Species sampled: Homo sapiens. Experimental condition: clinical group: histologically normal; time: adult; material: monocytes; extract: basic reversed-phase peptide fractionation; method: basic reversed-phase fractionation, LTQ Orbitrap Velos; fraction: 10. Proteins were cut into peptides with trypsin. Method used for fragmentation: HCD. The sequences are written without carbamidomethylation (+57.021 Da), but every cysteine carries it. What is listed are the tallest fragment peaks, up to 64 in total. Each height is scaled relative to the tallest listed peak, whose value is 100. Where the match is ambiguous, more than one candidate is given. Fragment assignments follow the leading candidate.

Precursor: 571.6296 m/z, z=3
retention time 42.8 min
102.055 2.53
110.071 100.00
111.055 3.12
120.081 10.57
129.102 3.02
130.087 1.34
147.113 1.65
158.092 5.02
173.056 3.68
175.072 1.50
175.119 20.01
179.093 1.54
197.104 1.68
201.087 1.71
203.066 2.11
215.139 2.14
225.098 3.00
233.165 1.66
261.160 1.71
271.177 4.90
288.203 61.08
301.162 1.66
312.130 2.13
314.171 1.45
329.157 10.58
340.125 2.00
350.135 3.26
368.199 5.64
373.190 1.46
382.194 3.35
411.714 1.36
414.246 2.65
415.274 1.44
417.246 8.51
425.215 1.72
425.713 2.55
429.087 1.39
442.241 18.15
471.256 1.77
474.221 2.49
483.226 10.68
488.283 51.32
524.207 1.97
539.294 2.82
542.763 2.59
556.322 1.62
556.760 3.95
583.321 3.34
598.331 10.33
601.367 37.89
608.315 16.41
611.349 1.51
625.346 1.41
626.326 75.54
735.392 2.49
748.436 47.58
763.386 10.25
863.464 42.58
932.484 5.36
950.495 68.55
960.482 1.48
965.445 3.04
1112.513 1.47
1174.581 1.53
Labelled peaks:
mz,ion
175.119,y1
288.203,y2
417.246,y3
488.283,y4
601.367,y5
748.436,y6
863.464,y7
950.495,y8
1174.581,y10
173.056,b1
329.157,b2
442.241,b3
539.294,b4
626.326,b5
763.386,b6
382.194,b6^2
425.713,b7^2
965.445,b8
483.226,b8^2
1112.513,b9
556.760,b9^2
158.092,y1-17
271.177,y2-17
471.256,y4-17
932.484,y8-18
312.130,b2-17
425.215,b3-17
608.315,b5-18
373.190,b6-18^2
474.221,b8-18^2
301.162,a2
414.246,a3
598.331,a5
735.392,a6
175.072,internal SD-28
197.104,internal SH-28
201.087,internal AE
203.066,internal SD
225.098,internal SH
233.165,internal FL-28
261.160,internal FL
314.171,internal LAE
340.125,internal HSD
350.135,internal SDF
524.207,internal PSHSD
102.055,Imm-E
110.071,Imm-H
120.081,Imm-F
Plausible peptides:
  [+43.0058]-ERLPSHSDFLAELR [firm, 99%]
Mods: carbamylation on the N-terminus
Chemical formula: C74H117N23O24
Intensity explained: 95%
Backbone bonds with an ion: 13 of 13
Protein's organism: Homo sapiens
Neutral mass: 1711.867 Da
Order not fixed by the main ion series: none